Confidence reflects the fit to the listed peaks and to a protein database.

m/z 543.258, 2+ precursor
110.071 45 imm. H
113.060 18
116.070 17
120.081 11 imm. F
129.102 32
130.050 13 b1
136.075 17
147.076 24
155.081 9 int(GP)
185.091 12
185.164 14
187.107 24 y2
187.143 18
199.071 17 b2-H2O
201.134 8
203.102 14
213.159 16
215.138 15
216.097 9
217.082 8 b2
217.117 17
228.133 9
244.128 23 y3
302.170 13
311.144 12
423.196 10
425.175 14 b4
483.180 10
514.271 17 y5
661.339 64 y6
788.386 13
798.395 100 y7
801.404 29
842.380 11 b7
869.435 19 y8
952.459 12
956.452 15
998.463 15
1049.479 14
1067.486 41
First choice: (+42.01)-SSAHFNRGPA (prob. 99%)
Modified residues: acetylation on the N-terminus
Backbone bonds with an ion: 7 of 9
From protein: Calponin-1 (Cnn1, Q08091)
Protein positions: 2-11
Protein's organism: Mus musculus
Observed mass: 1084.501 Da

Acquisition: The sample under study is from Mus musculus. Peptides analyzed as is, no protease digest. MS/MS acquired on Q Exactive.